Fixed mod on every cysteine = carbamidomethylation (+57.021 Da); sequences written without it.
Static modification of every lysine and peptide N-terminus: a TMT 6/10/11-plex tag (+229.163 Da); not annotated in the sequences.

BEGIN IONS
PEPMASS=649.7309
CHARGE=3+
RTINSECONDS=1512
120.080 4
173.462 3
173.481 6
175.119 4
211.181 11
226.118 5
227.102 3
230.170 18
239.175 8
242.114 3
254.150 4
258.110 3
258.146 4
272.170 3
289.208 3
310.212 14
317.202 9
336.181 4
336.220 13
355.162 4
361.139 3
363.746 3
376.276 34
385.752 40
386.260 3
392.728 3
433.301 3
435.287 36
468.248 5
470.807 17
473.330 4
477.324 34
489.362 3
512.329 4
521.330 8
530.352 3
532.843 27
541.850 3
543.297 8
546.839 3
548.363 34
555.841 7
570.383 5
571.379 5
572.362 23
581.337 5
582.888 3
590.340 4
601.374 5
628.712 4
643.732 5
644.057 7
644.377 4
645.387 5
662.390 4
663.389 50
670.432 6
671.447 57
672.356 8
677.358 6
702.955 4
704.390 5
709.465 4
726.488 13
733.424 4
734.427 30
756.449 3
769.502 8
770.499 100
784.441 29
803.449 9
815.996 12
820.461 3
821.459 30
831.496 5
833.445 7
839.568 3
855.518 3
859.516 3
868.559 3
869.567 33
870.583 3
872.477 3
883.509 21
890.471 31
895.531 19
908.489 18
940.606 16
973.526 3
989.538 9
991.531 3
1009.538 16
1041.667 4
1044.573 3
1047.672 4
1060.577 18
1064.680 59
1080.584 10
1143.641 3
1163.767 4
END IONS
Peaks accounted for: 175.119: y1 | 272.170: y2 | 726.488: y4 | 363.746: y4 2+ | 839.568: y5 | 1064.680: y7 | 532.843: y7 2+ | 702.955: y10 2+ | 815.996: y12 2+ | 317.202: b1 | 543.297: b3 | 784.441: b5 | 883.509: b6 | 709.465: y4-NH3 | 289.208: a1 | 386.260: a2 | 756.449: a5 | 855.518: a6 | 643.732: precursor-H2O 3+ | 644.057: precursor-NH3 3+ | 230.170: intact tag
Peptide candidates:
#1 SPEQLVPQLPKPR (99%)
Backbone bonds with an ion: 8 of 12 | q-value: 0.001 | Observed mass: 1946.171 Da | Residues whose order the peaks leave open: P2-E3, Q4-L5, P7-Q8, P10-K11

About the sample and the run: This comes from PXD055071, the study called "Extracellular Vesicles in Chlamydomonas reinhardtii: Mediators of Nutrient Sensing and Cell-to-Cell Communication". The sample derives from Chlamydomonas reinhardtii. The peptides result from digestion with trypsin. The spectra come from Orbitrap Fusion, and fragmentation was by HCD.